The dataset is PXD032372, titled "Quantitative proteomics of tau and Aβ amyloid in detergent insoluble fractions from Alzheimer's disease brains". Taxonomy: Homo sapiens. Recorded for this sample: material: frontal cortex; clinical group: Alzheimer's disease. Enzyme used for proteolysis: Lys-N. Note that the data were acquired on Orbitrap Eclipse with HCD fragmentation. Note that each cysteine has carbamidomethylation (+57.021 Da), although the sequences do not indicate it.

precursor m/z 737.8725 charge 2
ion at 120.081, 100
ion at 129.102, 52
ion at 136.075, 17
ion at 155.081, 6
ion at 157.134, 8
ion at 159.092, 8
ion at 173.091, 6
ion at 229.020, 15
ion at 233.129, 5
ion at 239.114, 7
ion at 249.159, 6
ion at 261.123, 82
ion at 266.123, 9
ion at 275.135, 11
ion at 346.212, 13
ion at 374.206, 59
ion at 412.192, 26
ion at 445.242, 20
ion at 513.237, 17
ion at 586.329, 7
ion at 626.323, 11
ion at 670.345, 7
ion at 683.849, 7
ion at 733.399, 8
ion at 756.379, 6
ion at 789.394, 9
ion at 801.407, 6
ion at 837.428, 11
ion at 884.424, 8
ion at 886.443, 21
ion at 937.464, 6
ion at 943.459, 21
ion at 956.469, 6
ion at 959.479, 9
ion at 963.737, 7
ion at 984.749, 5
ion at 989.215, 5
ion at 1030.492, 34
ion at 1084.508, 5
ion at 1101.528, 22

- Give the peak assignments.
  275.135  y2 +QQ
412.192  y3 +H
513.237  y4 +T
626.323  y5 +L
789.394  y6 +Y
886.443  y7 +P
943.459  y8 +G
1030.492  y9 +S
1101.528  y10 +A
261.123  b2 +[Acetyl]-AF
374.206  b3 +L
445.242  b4 +A
1084.508  y10-NH3
233.129  a2
346.212  a3
155.081  int GP
239.114  int TH
266.123  int HQ
120.081  imm(F)
136.075  imm(Y)

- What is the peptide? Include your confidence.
  [Acetyl]-AFLASGPYLTHQQ
ID confidence: near certain
Other possibilities: none

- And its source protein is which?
  NADH dehydrogenase [ubiquinone] 1 beta subcomplex subunit 9 (NDUFB9, Q9Y6M9), residues 2 to 14.

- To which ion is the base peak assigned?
  For m/z 120.081, the assignment is imm(F): the immonium ion of phenylalanine.